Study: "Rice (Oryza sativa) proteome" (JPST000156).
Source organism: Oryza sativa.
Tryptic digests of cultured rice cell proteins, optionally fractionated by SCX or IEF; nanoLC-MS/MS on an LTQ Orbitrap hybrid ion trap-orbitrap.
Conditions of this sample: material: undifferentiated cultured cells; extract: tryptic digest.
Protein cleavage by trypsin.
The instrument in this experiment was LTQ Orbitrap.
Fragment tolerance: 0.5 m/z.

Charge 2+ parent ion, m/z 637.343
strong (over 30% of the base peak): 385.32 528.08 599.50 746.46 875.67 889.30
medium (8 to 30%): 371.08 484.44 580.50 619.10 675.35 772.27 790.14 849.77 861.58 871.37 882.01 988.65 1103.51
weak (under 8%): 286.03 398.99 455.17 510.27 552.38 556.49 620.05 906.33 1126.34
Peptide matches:
1) GLDLEFDVPLR	99%
Mods: none
Share of listed intensity explained: 83%
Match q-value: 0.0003
Measured neutral mass: 1272.671 Da
Peak annotations:
286.03: b3
371.08: a4
385.32: y3
484.44: y4
510.27: b5-H2O
528.08: b5
552.38: y9²⁺
599.50: y5
675.35: b6
746.46: y6
772.27: b7-H2O
871.37: b8-H2O
875.67: y7
889.30: b8
988.65: y8
1103.51: y9